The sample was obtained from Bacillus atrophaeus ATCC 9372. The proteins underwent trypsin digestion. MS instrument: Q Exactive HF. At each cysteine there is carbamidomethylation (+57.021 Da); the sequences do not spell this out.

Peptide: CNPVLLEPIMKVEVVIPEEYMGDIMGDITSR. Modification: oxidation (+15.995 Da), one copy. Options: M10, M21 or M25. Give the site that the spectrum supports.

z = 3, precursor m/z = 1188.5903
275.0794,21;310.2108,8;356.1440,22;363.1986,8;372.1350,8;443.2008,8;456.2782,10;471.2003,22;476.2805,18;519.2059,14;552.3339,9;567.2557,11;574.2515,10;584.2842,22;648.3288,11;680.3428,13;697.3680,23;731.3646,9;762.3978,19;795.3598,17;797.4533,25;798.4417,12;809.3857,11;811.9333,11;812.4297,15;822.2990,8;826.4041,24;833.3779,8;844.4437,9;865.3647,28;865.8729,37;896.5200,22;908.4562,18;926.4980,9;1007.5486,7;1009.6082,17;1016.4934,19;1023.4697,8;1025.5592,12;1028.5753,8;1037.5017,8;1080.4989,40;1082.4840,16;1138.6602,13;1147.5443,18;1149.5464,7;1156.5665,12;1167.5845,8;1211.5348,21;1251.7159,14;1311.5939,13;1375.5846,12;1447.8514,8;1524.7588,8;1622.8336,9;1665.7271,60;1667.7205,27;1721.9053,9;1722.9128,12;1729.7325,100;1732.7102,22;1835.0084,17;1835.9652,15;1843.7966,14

Putting the modification on M25 matches y7 at 795.3598, y9 at 1023.4697 and y10 at 1080.4989; putting it on M21 does not. y15^2 at 865.3647, y10 at 1080.4989 and y15 at 1729.7325 will fit M25 but will not fit M10. M25 is the site: CNPVLLEPIMKVEVVIPEEYMGDIM(ox)GDITSR.

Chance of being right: 99%
Peak labels: 275.0794 b2; 310.2108 int. PVL; 356.1440 int. PEE; 363.1986 y3; 372.1350 b3; 456.2782 int. KVEV; 471.2003 b4; 476.2805 y4; 519.2059 int. PEEY; 552.3339 int. PVLLE; 567.2557 b5-NH3; 584.2842 b5; 648.3288 y6; 680.3428 b6-NH3; 697.3680 b6; 731.3646 y7-CH4SO; 762.3978 b13^2; 795.3598 y7; 809.3857 b7-NH3; 811.9333 b14^2; 812.4297 b14^2 iso1; 826.4041 b7; 844.4437 y8-CH4SO; 865.3647 y15^2; 865.8729 y15^2 iso1; 1016.4934 y10-CH4SO; 1023.4697 y9; 1080.4989 y10; 1167.5845 b10; 1211.5348 y11; 1665.7271 y15-CH4SO; 1729.7325 y15; 1835.0084 b16